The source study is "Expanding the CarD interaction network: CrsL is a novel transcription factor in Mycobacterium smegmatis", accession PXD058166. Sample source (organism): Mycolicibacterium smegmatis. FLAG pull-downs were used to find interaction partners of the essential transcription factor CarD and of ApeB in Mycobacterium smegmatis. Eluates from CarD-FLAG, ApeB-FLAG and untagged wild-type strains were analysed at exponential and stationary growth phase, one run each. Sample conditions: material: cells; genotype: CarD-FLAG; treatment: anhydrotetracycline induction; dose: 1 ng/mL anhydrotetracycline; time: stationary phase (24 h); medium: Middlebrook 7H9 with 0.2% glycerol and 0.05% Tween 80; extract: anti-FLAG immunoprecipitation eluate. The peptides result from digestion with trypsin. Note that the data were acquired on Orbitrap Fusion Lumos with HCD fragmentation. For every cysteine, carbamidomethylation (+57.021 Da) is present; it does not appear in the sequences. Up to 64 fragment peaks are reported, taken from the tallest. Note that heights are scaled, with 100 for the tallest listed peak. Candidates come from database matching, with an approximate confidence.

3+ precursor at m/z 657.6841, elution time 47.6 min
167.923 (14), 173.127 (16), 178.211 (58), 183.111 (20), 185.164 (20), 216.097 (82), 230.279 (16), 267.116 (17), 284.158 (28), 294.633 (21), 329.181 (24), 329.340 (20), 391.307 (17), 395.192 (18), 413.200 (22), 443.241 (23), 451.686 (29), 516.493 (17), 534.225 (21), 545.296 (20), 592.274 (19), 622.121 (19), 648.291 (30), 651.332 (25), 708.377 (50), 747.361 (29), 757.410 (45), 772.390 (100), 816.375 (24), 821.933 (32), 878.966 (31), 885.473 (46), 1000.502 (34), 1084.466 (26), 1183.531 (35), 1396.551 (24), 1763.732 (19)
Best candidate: TNLEVLSTLDLPDEQRK (fairly high, 90%)
PTMs: none
Precursor error: -0.8 ppm
Matched intensity: 38%
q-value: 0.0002
Protein: histidine kinase (MSMEG_5663, A0R408)
Peaks accounted for: y6 at 772.39 | y7 at 885.47 | y7++ at 443.24 | y8 at 1000.50 | y11++ at 651.33 | y14++ at 821.93 | b2 at 216.10 | b3 at 329.18 | b7 at 757.41